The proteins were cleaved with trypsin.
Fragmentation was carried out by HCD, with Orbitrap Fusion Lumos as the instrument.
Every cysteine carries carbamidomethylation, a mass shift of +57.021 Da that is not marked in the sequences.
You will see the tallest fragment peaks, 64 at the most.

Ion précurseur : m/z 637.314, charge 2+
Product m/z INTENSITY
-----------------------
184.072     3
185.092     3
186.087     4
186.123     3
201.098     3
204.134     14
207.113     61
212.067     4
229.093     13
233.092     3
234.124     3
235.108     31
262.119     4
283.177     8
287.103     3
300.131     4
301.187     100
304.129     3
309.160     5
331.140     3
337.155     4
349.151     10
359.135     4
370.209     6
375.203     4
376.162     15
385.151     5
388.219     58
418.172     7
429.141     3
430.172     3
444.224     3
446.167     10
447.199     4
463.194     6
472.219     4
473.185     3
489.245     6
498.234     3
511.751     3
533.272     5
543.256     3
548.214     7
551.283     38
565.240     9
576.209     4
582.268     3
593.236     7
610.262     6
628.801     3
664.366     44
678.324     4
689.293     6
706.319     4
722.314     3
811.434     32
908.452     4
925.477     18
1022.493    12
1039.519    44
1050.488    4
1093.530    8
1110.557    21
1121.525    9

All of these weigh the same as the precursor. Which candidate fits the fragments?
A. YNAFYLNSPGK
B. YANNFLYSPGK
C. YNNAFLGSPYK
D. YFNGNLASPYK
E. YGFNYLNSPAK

B
Matched b and y ion counts: 6 for A, 13 for B, 6 for C, 1 for D and 1 for E.

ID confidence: near certain, 99%
Fragment assignments:
ion	m/z
y3	301.187
a2	207.113
y4	388.219
y9	1039.519
y6	664.366
y5	551.283
y7	811.434
b2	235.108
y10	1110.557
y8	925.477
int NNF	376.162
y2	204.134
int NN	229.093
y9-17	1022.493
b3	349.151
b4-17	446.167
y10-17	1093.530
y3-18	283.177
b5-17	593.236
y4-18	370.209
b5	610.262
int NNFL	489.245
b4	463.194
y5-18	533.272
int ANN	300.131
int NFL	375.203
y8-17	908.452
b6-17	706.319
int AN	186.087
int ANNF	447.199
int NF	262.119
y9-17^2	511.751
b3-18	331.140
y2-18	186.123
int NN-28	201.098
precursor-17^2	628.801
int SP	185.092
a5	582.268
int NF-28	234.124